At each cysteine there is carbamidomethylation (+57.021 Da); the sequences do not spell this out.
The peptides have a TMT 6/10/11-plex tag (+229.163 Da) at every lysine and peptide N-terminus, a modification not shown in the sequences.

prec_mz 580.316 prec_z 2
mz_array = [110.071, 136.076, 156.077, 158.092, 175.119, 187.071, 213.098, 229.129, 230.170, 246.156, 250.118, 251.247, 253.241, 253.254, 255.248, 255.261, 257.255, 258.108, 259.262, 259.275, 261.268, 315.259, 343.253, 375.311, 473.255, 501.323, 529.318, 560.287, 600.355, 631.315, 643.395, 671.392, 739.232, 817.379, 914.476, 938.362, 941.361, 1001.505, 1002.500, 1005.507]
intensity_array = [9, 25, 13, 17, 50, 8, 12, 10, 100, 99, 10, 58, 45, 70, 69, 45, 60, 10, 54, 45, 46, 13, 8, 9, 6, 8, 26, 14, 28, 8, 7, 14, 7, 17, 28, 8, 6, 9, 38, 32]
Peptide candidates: {"IGEAAQN[Deamidated]AR": 0.98}
PTMs: deamidation on N7
Bond coverage: 6 of 8
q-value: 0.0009
Source protein: Uncharacterized protein (MGAL_10B053530, A0A8B6F1E0)
Species: Mytilus galloprovincialis
Precursor neutral mass: 1158.617 Da
Order taken from the database: G2-E3, Q6-N7
Peaks accounted for: {"175.119": "y1", "246.156": "y2", "631.315": "y6", "817.379": "y8", "343.253": "b1", "529.318": "b3", "600.355": "b4", "671.392": "b5", "914.476": "b7", "158.092": "y1-NH3", "229.129": "y2-NH3", "315.259": "a1", "501.323": "a3", "643.395": "a5", "258.108": "int(GEA)", "230.170": "whole tag"}

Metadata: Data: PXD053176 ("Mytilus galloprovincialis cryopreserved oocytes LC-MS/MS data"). Species sampled: Mytilus galloprovincialis. The sample: material: oocytes; multiplexed conditions: seawater control, DMSO 1.5 M, ethylene glycol 1.5 M, each cryoprotectant with flash freezing or monitored slow freezing; fraction: 1. The digest was prepared with trypsin. The measurements were made on LTQ Orbitrap Elite.